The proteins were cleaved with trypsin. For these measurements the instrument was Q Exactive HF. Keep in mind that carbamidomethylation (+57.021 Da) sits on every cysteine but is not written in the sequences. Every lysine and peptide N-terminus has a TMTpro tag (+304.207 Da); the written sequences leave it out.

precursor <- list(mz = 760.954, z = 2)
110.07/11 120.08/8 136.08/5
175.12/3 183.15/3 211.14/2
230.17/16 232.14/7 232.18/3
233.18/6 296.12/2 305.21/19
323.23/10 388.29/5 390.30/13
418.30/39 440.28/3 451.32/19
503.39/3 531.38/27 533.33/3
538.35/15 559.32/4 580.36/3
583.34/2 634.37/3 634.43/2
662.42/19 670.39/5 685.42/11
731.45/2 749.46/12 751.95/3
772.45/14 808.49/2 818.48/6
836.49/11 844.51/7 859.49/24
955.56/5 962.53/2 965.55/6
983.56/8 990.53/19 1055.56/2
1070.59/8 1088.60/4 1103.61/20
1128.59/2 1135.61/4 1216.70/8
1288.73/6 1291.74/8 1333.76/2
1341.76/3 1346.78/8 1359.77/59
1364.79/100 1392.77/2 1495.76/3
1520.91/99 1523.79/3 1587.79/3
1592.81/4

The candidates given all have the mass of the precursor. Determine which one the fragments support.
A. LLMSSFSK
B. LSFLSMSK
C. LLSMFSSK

Candidate A, LLMSSFSK. Matched b and y fragment ions: 14 for A, 6 for B and 10 for C.

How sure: 0.99
Peak labels: y1 at 451.32 | y2 at 538.35 | y3 at 685.42 | y4 at 772.45 | y5 at 859.49 | y6 at 990.53 | y7 at 1103.61 | b1 at 418.30 | b2 at 531.38 | b3 at 662.42 | b4 at 749.46 | b5 at 836.49 | b6 at 983.56 | b7 at 1070.59 | b4-H2O at 731.45 | b5-H2O at 818.48 | b6-H2O at 965.55 | a1 at 390.30 | a2 at 503.39 | a3 at 634.43 | a5 at 808.49 | a6 at 955.56 | p-H2O^2 at 751.95 | p at 1520.91 | imm(F) at 120.08 | cleaved tag at 305.21